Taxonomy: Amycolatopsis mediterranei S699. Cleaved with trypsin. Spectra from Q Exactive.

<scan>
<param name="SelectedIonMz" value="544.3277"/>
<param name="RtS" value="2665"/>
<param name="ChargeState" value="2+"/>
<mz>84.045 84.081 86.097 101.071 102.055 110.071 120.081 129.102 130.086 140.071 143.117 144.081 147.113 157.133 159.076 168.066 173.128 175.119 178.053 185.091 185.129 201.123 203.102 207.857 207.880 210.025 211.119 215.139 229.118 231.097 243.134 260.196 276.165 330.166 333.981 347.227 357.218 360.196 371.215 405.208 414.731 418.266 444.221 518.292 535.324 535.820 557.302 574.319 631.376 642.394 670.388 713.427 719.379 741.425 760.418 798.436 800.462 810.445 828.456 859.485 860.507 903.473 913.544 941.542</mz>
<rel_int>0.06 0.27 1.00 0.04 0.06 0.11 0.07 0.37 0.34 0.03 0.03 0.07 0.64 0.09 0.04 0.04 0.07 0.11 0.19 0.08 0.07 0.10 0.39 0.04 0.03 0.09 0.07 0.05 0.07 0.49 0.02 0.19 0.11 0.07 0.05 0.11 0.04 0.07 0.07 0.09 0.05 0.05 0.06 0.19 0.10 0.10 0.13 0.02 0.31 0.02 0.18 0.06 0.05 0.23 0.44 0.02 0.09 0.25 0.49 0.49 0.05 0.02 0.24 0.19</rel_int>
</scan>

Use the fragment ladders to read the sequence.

Precursor m/z = 544.3277, charge = 2+, neutral mass = 1086.641 Da.

y series, C-terminal end first, starting from the mass of water plus a proton (19.018):
y1 147.113: +128.095 = K
y2 260.196: +113.083 = L/I
y3 347.227: +87.031 = S
y4 418.266: +71.039 = A
y? 860.507: +442.241 = a stretch of undetermined residues
Gap between the last y ion and the whole peptide (MH+): 227.14 = possibly A + R, or L/I + N, or Q + V (order not shown)

For the b series, read from the N-terminus and start from a proton (1.007):
b? 444.221: +443.214 = a stretch of undetermined residues
b? 557.302: +113.081 = L/I
b? 670.388: +113.086 = L/I
b? 741.425: +71.037 = A
b? 828.456: +87.031 = S
b? 941.542: +113.086 = L/I
Subtract the last b ion from the whole peptide (MH+, less water): 128.10 = K

b 444.221 plus y 860.507 differs from the neutral mass plus two protons by 216.07 = possibly D + T, or E + S (order not shown)

Putting the steps together: (227.14 Da)(216.07 Da)LLASLK. This is not a full sequence. Leu and Ile weigh the same, so both are written L.

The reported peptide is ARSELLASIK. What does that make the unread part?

Gap 227.14 -> AR (227.138)
Gap 216.07 -> SE (216.075)
The peptide's calculated mass is 1086.640 Da.

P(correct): 99%
Assignments:
- 84.05: Imm-E-H2O
- 84.08: Imm-K-NH3
- 86.10: Imm-L/I
- 102.06: Imm-E
- 129.10: y1-H2O
- 130.09: y1-NH3
- 147.11: y1
- 157.13: int(LA-CO)
- 159.08: int(AS)
- 173.13: int(SI-CO)
- 185.13: int(LA)
- 201.12: int(SI)
- 211.12: b2-NH3
- 215.14: int(EL-CO)
- 243.13: int(EL)
- 260.20: y2
- 330.17: int(SEL)
- 347.23: y3
- 371.22: b7++
- 414.73: b8++
- 418.27: y4
- 444.22: b4
- 535.32: parent-H2O++
- 557.30: b5
- 642.39: a6
- 670.39: b6
- 713.43: a7
- 741.43: b7
- 800.46: a8
- 810.45: b8-H2O
- 828.46: b8
- 860.51: y8
- 913.54: a9
- 941.54: b9